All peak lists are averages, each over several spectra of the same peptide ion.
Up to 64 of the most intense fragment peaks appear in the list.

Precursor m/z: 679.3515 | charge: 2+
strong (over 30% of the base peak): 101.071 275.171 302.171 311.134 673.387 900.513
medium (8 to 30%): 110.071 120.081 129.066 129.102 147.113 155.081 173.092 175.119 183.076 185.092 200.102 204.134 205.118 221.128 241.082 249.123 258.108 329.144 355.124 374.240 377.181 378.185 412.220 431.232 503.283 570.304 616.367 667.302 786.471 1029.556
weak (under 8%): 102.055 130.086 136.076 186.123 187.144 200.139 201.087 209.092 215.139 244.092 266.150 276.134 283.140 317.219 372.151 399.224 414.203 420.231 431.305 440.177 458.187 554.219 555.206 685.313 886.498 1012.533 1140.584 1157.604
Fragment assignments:
147.113  y(1)
204.134  y(2)
275.171  y(3)
374.240  y(4)
503.283  y(5)
616.367  y(6)
673.387  y(7)
786.471  y(8)
900.513  y(9)
1029.556  y(10)
1157.604  y(11)
201.087  b(2)
329.144  b(3)
458.187  b(4)
685.313  b(6)
129.102  y(1)-H2O
130.086  y(1)-NH3
186.123  y(2)-H2O
1012.533  y(10)-NH3
1140.584  y(11)-NH3
570.304  y(11)-H2O++
183.076  b(2)-H2O
311.134  b(3)-H2O
440.177  b(4)-H2O
554.219  b(5)-H2O
555.206  b(5)-NH3
667.302  b(6)-H2O
102.055  a(1)
173.092  a(2)
129.066  internal-AG
200.102  internal-AQ
244.092  internal-EN
258.108  internal-QE
372.151  internal-QEN
399.224  internal-GLEV
414.203  internal-ENIG
101.071  imm(Q)
Peptide: EAQENIGLEVAGK
Chance of being right: 0.99
Close rivals: none in contention
Modifications: none; Calculated monoisotopic mass: 1356.6885 Da; Share of listed intensity explained: 64%; Bond coverage: 11 of 12; Residues the ladder does not order: E1-A2

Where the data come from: The sample originates from Escherichia coli. The fragmentation method was HCD.